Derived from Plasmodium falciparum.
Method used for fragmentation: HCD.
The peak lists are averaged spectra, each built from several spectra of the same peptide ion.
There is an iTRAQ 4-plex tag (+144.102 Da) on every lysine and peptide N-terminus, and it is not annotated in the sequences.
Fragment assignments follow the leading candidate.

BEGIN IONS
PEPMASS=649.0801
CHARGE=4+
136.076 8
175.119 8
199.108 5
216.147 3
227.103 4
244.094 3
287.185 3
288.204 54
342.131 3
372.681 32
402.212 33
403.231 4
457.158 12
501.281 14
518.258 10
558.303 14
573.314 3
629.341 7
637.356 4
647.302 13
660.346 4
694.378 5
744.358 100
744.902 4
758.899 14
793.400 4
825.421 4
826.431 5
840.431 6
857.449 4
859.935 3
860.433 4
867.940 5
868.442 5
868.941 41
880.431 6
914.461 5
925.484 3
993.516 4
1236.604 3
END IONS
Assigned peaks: y1+ = 175.119; y2+ = 288.204; y3+ = 403.231; y4+ = 518.258; y5+ = 647.302; y6++ = 372.681; y8+ = 914.461; y13++ = 825.421; y21+++ = 793.400; b1+ = 216.147; b2+ = 287.185; b3+ = 402.212; b4+ = 501.281; b5+ = 558.303; b6+ = 629.341; b8+ = 857.449; b11++ = 637.356; b12++ = 694.378; b13++ = 758.899; b14++ = 840.431; b15++ = 868.941; b16++ = 925.484; b15-H2O++ = 859.935; b15-NH3++ = 860.433; int(PE-CO) = 199.108; int(PE) = 227.103; int(NE) = 244.094; int(PED) = 342.131; int(PEDD) = 457.158; int(GKNE) = 573.314; Imm-Y = 136.076
Peptide: AADVGADLSGKNEYGIPEDDIR
How sure: 99%
Mods: only the fixed ones; Elemental formula: C105[13C]6H177N29[15N]2O40; Backbone bonds with an ion: 19 of 21; Order taken from the database: D7-L8, G10-K11